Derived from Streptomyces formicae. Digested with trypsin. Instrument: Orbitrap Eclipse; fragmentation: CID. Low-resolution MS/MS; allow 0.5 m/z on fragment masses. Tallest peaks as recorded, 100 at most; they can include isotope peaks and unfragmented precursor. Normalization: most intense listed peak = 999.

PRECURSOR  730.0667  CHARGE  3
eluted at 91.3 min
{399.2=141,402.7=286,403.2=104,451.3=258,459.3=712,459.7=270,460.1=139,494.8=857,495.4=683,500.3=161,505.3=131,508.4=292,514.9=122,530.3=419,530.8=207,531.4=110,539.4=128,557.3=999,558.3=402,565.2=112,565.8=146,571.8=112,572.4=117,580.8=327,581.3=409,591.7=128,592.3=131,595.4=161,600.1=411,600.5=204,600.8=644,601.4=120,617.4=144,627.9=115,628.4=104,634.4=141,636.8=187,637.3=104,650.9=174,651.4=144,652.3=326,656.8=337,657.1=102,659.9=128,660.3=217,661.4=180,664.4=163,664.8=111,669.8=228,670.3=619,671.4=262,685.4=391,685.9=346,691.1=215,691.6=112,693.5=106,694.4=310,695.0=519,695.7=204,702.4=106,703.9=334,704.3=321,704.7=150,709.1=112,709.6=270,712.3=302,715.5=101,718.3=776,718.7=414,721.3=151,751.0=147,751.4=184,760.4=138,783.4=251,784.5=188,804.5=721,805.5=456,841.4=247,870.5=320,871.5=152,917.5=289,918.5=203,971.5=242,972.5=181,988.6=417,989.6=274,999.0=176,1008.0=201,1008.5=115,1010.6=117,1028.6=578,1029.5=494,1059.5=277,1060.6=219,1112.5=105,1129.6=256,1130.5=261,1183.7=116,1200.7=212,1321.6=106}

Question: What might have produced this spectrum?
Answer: (tmtpro)-EALDALAATGTSLLGTSHR
ID confidence: 99%
Lower-ranked matches: none close

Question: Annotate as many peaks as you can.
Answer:
y5: 557.3
b5: 804.5
y12^2+: 600.8
y6: 670.3
y10: 1028.6
b5 isotope: 805.5
b7: 988.6
b9^2+: 581.3
y5 isotope: 558.3
b12^2+: 703.9
y8: 870.5
b12-H2O^2+: 694.4
b6: 917.5
b8: 1059.5
b7 isotope: 989.6
y6 isotope: 671.4
y11: 1129.6
y7: 783.4
y9: 971.5
b8 isotope: 1060.6
y12: 1200.7
b6 isotope: 918.5
y9 isotope: 972.5
y4: 500.3
y8 isotope: 871.5
y11^2+: 565.8
y3: 399.2
b2: 505.3
b11^2+: 659.9
y10^2+: 514.9

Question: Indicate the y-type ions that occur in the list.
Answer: y3, y4, y5, y6, y7, y8, y9, y10, y11 and y12.

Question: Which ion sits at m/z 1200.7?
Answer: The peak at m/z 1200.7 is the ion y12, which here means the last 12 residues (ATGTSLLGTSHR), charge 1+.

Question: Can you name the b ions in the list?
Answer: b2, b5, b6, b7, b8, b9, b11 and b12.